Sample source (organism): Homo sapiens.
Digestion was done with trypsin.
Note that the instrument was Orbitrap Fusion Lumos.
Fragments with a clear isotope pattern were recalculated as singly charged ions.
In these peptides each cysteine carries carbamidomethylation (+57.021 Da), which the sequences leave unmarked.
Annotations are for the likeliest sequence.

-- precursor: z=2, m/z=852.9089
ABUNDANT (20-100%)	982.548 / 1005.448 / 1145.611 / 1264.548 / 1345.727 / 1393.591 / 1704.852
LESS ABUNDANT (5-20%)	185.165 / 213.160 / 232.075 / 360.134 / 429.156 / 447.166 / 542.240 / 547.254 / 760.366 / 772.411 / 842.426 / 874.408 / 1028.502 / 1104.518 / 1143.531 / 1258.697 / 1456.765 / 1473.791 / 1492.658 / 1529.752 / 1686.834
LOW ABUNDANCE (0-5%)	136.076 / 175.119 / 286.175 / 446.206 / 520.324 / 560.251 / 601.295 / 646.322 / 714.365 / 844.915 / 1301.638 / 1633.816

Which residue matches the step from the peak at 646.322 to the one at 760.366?
Gap of 114.044 observed, consistent with residue mass 114.043 for asparagine (N).

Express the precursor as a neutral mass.
The expression (m/z − 1.00728) × 2 evaluates to 1703.803 Da.

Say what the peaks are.
y2	286.175
y3	446.206
y4	547.254
y5	646.322
y6	760.366
y7	874.408
y8	1005.448
y9	1104.518
y10	1264.548
y11	1393.591
y12	1492.658
b2	213.160
a2	185.165
internal-MNN	360.134

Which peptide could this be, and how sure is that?
LVVECVMNNVTCTR(+10) (confident)

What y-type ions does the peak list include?
y2, y3, y4, y5, y6, y7, y8, y9, y10, y11 and y12.

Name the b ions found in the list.
b2.

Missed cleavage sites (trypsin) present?
Count: 0.

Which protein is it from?
Fatty acid-binding protein 5 (FABP5, Q01469), residues 116 to 129.